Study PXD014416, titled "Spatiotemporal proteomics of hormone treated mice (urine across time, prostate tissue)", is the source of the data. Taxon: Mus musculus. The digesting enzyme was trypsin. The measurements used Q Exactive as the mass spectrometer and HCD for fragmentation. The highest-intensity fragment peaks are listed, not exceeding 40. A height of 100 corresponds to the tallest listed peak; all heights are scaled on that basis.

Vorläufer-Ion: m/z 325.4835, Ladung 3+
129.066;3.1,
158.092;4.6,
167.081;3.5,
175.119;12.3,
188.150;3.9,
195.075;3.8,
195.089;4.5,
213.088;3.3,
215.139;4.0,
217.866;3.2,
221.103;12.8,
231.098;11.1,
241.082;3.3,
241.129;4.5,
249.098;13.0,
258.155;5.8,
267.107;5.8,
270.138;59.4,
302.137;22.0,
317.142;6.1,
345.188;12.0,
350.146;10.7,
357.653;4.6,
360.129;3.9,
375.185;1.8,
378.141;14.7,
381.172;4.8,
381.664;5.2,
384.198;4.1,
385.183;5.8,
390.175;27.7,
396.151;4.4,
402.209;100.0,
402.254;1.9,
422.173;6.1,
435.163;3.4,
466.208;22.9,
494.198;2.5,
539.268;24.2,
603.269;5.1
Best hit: IEEHGSM(ox)R
Probability: 90%
Cleavages seen: 3 of 7 | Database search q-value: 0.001 | Observed mass: 973.429 Da | Order not fixed by the main ion series: I1-E3, G5-M7
Assigned peaks:
129.066;3.1 ?,
158.092;4.6 y1-NH3,
167.081;3.5 ?,
175.119;12.3 y1,
188.150;3.9 ?,
195.075;3.8 ?,
195.089;4.5 ?,
213.088;3.3 ?,
215.139;4.0 a2,
217.866;3.2 ?,
221.103;12.8 ?,
231.098;11.1 ?,
241.082;3.3 ?,
241.129;4.5 ?,
249.098;13.0 ?,
258.155;5.8 y2-CH4SO,
267.107;5.8 ?,
270.138;59.4 y5-CH4SO^2,
302.137;22.0 y5^2,
317.142;6.1 ?,
345.188;12.0 y3-CH4SO,
350.146;10.7 ?,
357.653;4.6 y6-H2O^2,
360.129;3.9 ?,
375.185;1.8 ?,
378.141;14.7 ?,
381.172;4.8 ?,
381.664;5.2 ?,
384.198;4.1 ?,
385.183;5.8 ?,
390.175;27.7 ?,
396.151;4.4 ?,
402.209;100.0 y4-CH4SO,
402.254;1.9 ?,
422.173;6.1 y7-H2O^2,
435.163;3.4 ?,
466.208;22.9 y4,
494.198;2.5 ?,
539.268;24.2 y5-CH4SO,
603.269;5.1 y5